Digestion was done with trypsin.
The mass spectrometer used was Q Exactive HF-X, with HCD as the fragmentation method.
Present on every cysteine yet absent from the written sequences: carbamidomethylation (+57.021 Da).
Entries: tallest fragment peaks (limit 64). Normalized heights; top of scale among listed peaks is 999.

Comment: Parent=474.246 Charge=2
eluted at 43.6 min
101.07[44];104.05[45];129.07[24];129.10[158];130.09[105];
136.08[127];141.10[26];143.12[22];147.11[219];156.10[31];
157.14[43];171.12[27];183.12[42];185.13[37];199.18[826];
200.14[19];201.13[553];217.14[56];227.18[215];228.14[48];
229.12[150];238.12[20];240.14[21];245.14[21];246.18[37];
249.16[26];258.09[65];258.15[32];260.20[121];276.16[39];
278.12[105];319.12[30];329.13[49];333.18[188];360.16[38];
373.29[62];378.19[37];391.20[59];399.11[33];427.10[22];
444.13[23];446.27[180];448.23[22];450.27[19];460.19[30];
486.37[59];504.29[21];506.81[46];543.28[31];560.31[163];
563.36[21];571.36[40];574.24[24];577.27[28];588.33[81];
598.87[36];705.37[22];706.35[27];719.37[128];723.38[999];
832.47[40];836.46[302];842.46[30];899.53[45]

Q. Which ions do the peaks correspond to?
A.
147.11 y1
378.19 y3
238.12 y4++
588.33 y5
719.37 y6
229.12 b2
360.16 b3
129.10 y1-H2O
130.09 y1-NH3
200.14 y2-H2O
201.13 a2
329.13 int(PCA)
104.05 M immonium

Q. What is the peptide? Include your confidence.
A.
- DIMLPCAK 95%

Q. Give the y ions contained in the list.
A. y1, y3, y4, y5 and y6.

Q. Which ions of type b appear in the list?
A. b2 and b3.

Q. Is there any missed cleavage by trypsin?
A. The peptide contains none.